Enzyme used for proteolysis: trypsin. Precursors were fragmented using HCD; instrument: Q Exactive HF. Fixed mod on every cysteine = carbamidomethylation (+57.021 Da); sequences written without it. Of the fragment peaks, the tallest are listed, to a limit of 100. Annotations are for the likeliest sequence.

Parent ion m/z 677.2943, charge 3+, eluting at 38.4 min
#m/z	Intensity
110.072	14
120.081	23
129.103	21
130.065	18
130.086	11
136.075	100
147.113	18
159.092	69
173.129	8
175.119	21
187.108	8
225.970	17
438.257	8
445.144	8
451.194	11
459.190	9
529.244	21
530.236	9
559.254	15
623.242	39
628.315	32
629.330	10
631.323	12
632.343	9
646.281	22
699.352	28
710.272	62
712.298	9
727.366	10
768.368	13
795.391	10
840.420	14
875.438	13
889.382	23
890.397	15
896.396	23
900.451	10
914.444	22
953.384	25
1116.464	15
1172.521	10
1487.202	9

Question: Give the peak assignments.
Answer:
| m/z | ion |
|---|---|
| 175.119 | y1 +R |
| 451.194 | y3 +M(ox)E |
| 623.242 | y5 +GN(deam) |
| 710.272 | y6 +S |
| 953.384 | y8 +GW |
| 1116.464 | y9 +Y |
| 529.244 | b5 |
| 628.315 | b6 +V |
| 699.352 | b7 +A |
| 914.444 | b9 +SQ |
| 646.281 | y6-CH4SO |
| 889.382 | y8-CH4SO |
| 768.368 | b8-H2O |
| 136.075 | immonium Y |
| 159.092 | immonium W |

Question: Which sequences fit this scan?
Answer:
#1 SPCALVASQYGWSGN(deam)M(ox)ER 98%

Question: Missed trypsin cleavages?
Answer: It has none.

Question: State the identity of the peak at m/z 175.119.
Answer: The ion y1 accounts for m/z 175.119: the last residue (R), charge 1+.